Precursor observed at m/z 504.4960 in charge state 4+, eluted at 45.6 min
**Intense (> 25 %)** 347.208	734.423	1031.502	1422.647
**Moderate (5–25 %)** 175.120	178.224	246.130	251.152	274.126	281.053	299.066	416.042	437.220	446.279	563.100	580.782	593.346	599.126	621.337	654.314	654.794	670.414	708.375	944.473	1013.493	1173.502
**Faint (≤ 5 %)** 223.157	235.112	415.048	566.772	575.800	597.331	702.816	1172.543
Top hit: HLEVQHEASFEDFVTAR (very high, 99%)
Monoisotopic mass: 2013.9545 Da; Mass error: +0.2 ppm; Bond coverage: 9 of 16; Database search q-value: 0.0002; Taxon: Drosophila melanogaster; Neutral mass: 2013.955 Da; Residues the ladder does not order: H1-L2, E3-E7, F10-E11, T15-A16
Ions assigned: y1 175.120, a2 223.157, int(SF) 235.112, b2 251.152, y3 347.208, b7²⁺ 437.220, y4 446.279, b10-H2O²⁺ 580.782, y5 593.346, b11²⁺ 654.314, b12-H2O²⁺ 702.816, y6 708.375, b8 944.473, b9-H2O 1013.493, b9 1031.502, b12 1422.647

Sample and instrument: Source organism: Drosophila melanogaster. Recorded for this sample: strain: S2 cells; material: nuclear extract; extract: immunoprecipitation eluate. enzyme=trypsin. Acquisition instrument: Orbitrap Fusion Lumos.